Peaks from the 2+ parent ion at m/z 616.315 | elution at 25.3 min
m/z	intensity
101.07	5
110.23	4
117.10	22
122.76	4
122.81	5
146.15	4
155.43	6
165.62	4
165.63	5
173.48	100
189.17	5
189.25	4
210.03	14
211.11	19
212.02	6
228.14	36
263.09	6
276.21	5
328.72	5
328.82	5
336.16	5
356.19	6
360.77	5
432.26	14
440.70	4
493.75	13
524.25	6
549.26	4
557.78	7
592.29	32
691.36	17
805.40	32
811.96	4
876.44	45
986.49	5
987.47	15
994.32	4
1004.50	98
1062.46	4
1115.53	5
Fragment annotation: 101.07 (Q immonium), 211.11 (b2-NH3), 228.14 (b2), 356.19 (b3), 432.26 (y4), 493.75 (y9-H2O++), 524.25 (b5-NH3), 557.78 (y10-H2O++), 592.29 (y5), 691.36 (y6), 805.40 (y7), 876.44 (y8), 986.49 (y9-H2O), 987.47 (y9-NH3), 1004.50 (y9), 1115.53 (y10-NH3)
Putative peptide: VQQANVC(+57.02)LSGR
Confidence: 99%
Bond coverage: 6 of 10; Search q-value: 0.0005; Order not shown by the fragments: V1-Q2, L8-R11

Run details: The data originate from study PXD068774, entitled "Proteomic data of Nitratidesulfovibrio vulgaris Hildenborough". The specimen is from Nitratidesulfovibrio vulgaris str. Hildenborough. Sample details: strain: Hildenborough DSM 644; material: whole cell pellet; treatment: no sulfamethoxazole; dose: 0 µM; medium: hydrogen, acetate, sulfate; time: day 31, late stationary phase; extract: tryptic digest of crude extract. Proteins were subjected to digestion with trypsin. Peptides were fragmented with HCD and the spectra were recorded on Orbitrap Fusion.